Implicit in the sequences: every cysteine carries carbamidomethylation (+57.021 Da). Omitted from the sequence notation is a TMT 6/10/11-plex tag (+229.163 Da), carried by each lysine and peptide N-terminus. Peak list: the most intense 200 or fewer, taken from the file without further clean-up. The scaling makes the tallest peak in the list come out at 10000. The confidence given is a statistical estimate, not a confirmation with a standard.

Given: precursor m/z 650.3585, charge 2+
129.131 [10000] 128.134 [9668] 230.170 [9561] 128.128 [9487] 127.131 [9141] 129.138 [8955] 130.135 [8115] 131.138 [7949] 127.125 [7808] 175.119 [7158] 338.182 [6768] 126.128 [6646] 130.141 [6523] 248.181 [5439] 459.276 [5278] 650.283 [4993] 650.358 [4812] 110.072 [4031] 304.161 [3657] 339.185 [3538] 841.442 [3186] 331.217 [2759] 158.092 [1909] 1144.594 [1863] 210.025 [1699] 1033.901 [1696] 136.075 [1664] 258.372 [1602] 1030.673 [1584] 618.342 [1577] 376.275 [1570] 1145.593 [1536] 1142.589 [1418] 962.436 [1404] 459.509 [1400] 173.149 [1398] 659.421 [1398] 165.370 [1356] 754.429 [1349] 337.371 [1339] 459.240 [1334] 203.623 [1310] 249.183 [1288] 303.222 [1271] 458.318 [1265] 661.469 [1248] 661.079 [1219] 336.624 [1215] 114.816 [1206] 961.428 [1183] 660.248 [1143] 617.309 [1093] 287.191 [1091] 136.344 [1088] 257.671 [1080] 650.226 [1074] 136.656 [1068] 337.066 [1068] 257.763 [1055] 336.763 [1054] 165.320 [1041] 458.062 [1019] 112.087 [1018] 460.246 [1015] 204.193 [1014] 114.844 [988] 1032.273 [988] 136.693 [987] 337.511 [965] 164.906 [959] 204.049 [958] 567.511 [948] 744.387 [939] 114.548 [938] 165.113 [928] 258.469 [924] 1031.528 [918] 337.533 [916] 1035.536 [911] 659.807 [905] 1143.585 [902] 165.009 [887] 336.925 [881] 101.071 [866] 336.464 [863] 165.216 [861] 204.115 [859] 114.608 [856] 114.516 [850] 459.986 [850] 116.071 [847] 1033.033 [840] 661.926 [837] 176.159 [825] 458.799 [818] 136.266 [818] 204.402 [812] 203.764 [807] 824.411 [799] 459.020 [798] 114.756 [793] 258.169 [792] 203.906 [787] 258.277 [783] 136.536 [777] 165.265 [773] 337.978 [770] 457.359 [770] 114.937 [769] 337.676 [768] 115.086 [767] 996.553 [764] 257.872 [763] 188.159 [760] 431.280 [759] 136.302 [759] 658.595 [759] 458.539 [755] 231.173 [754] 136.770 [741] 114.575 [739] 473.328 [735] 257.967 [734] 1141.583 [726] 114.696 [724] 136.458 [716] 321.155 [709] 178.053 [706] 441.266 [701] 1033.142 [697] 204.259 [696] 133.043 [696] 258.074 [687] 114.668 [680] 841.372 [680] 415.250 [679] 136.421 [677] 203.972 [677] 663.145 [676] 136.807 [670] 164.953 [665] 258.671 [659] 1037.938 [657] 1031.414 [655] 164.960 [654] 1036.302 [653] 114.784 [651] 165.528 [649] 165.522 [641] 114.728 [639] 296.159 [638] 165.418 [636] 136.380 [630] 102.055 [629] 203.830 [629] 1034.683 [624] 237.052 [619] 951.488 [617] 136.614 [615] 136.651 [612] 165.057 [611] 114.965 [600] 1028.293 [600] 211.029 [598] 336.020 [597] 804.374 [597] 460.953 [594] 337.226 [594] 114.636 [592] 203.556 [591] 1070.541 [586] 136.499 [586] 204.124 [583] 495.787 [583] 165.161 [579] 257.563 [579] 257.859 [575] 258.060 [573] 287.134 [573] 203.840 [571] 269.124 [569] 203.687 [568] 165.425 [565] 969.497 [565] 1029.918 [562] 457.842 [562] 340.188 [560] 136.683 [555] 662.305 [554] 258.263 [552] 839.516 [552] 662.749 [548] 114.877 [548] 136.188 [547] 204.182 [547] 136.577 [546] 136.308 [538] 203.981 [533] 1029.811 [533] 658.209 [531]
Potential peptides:
#1 TQPPTIEER, 0.98
Modifications: only the fixed ones
Elemental formula: C53[13C]4H95N14[15N]O19
Monoisotopic mass: 1298.7033 Da
Error: -0.7 ppm
Cleavages seen: 6 of 8
Protein's organism: Mus musculus
Order taken from the database: P4-T5, I6-E7
Peak assignments:
m/z 175.119: y1 +R
m/z 304.161: y2 +E
m/z 744.387: y6
m/z 841.442: y7 +P
m/z 969.497: y8 +Q
m/z 331.217: b1 +T
m/z 459.276: b2 +Q
m/z 754.429: b5 +PPT
m/z 996.553: b7 +IE
m/z 158.092: y1-NH3
m/z 287.134: y2-NH3
m/z 824.411: y7-NH3
m/z 951.488: y8-H2O
m/z 441.266: b2-H2O
m/z 303.222: a1
m/z 431.280: a2
m/z 650.358: parent 2+
m/z 296.159: int PPT
m/z 101.071: immonium Q
m/z 102.055: immonium E
m/z 112.087: immonium R-NH3
m/z 230.170: tag ion
m/z 126.128: reporter
m/z 127.125: reporter
m/z 127.131: reporter
m/z 128.128: reporter
m/z 128.134: reporter
m/z 129.131: reporter
m/z 129.138: reporter
m/z 130.135: reporter
m/z 130.141: reporter
m/z 131.138: reporter
m/z 231.173: tag ion isotope

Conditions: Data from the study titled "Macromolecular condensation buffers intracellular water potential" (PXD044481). Source organism: Mus musculus. Recorded for this sample: material: primary lung fibroblasts; tmt channels: control, hypoosmotic, hyperosmotic, low temperature, high temperature (duplicates) mixed in one run. Cleaved with trypsin. MS instrument: Q Exactive | fragmentation: HCD.